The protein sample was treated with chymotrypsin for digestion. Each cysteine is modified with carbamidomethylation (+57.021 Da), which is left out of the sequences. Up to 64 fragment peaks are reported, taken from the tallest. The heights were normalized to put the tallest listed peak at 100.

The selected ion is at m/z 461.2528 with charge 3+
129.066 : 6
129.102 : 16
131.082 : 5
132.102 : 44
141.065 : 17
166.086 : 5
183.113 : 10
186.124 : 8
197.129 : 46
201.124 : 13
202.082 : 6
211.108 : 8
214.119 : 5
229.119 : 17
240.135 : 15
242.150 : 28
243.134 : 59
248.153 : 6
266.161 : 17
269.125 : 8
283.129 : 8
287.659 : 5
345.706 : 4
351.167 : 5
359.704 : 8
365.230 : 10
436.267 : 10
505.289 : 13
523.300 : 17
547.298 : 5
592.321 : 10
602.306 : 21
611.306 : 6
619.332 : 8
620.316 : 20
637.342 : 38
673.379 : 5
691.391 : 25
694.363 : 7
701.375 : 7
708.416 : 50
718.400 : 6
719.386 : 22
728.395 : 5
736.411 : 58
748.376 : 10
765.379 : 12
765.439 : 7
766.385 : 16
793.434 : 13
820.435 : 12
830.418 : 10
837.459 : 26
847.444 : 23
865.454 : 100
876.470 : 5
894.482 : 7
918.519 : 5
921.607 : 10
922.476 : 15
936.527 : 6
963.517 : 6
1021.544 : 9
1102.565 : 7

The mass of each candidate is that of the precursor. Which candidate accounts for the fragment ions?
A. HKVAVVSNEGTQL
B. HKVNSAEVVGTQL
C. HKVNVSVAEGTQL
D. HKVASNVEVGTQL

HKVASNVEVGTQL, candidate D.

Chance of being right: 0.99
Peak labels:
- y1, 132.10
- b2, 266.16
- b3, 365.23
- b4, 436.27
- b5, 523.30
- b6, 637.34
- b7, 736.41
- b8, 865.45
- b10, 1021.54
- y2-H2O, 242.15
- y2-NH3, 243.13
- b2-H2O, 248.15
- b5-H2O, 505.29
- b6-H2O, 619.33
- b6-NH3, 620.32
- b7-H2O, 718.40
- b7-NH3, 719.39
- b7-H2O++, 359.70
- b8-H2O, 847.44
- a7, 708.42
- a8, 837.46
- int. NV-CO, 186.12
- int. VE-CO, 201.12
- int. SN, 202.08
- int. VE-H2O, 211.11
- int. NV, 214.12
- int. VE, 229.12